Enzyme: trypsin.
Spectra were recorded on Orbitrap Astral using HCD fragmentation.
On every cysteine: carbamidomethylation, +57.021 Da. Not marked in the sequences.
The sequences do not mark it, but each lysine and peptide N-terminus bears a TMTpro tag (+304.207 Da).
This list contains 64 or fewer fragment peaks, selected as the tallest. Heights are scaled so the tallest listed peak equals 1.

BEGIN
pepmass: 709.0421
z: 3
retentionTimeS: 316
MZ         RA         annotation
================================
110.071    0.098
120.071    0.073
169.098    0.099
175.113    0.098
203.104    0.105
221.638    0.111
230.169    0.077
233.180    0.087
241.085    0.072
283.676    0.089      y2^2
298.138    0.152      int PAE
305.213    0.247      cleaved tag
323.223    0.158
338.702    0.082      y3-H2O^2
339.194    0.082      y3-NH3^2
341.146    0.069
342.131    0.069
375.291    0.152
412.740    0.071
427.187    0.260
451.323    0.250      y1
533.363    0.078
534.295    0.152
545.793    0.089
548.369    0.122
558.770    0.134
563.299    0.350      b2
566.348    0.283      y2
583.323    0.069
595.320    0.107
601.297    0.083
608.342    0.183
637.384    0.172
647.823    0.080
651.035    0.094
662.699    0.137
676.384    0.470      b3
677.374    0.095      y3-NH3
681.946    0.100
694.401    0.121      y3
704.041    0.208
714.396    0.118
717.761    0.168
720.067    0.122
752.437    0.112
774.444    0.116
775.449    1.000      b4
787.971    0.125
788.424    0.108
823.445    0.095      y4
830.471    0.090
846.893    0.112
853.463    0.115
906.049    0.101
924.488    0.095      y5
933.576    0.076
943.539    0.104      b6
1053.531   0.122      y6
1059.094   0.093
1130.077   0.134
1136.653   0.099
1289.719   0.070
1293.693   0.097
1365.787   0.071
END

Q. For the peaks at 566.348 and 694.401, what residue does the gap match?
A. The difference is 128.053, which corresponds to glutamine (Q), residue mass 128.059.

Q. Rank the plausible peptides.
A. EELVPAEETEQDK 0.99

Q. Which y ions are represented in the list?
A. y1, y2, y3, y4, y5 and y6.

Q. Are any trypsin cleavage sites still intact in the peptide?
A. It has none.

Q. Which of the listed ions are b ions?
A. b2, b3, b4 and b6.